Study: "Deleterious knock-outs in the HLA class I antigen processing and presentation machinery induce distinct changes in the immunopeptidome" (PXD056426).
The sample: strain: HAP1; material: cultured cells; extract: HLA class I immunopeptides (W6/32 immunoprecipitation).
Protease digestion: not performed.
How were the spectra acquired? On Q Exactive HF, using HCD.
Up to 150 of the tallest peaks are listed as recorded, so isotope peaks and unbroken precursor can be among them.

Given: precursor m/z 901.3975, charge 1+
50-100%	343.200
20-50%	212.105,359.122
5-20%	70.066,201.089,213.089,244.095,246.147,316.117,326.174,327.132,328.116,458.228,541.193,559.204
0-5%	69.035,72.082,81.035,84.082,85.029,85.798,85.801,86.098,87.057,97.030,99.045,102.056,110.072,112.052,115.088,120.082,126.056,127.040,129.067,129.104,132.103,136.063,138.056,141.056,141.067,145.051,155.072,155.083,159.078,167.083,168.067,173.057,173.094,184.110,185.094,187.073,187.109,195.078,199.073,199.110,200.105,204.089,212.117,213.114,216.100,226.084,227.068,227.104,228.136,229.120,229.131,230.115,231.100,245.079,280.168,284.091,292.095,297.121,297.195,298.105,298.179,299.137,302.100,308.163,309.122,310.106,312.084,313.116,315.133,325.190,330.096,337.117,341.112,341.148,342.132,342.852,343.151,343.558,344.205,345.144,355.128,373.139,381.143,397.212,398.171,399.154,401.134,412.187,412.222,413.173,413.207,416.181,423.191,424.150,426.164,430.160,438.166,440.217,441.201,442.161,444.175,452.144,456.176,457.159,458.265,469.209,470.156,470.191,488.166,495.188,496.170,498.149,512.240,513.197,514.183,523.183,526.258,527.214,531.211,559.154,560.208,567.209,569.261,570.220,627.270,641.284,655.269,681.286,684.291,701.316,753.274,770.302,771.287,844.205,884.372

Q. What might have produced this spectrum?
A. {"AEDGADPNL": "99%"}

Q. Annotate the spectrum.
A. 343.200: y3; 212.105: int. PN; 359.122: int. DGAD; 246.147: y2; 458.228: y4; 559.204: b6; 244.095: int. DGA; 213.089: int. DP; 70.066: Imm-P; 201.089: b2; 316.117: b3; 327.132: int. DPN; 541.193: b6-H2O; 441.201: y4-NH3; 444.175: b5; 173.094: a2; 373.139: b4; 325.190: y3-H2O; 355.128: b4-H2O; 173.057: int. DG; 87.057: Imm-N; 184.110: int. PN-CO; 416.181: a5; 344.205: y3 13C; 302.100: int. EDG; 185.094: int. DP-CO; 440.217: y4-H2O; 426.164: b5-H2O; 345.144: a4; 398.171: int. ADPN; 228.136: y2-H2O; 245.079: int. ED; 770.302: b8; 86.098: Imm-L/I; 187.073: int. AD; 512.240: y5-NH3; 884.372: p-NH3; 102.056: Imm-E; 227.068: int. ED-H2O; 701.316: y7; 684.291: y7-NH3; 753.274: b8-NH3; 341.148: int. GADP; 129.067: int. GA; 560.208: b6 13C; 569.261: y6-NH3; 159.078: int. AD-CO; 284.091: int. EDG-H2O; 132.103: y1; 531.211: a6

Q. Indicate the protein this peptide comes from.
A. G2/mitotic-specific cyclin-B1 (CCNB1, P14635), residues 158 to 166.

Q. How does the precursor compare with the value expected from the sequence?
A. Error in ppm: +8.6 (calculated m/z 901.3898).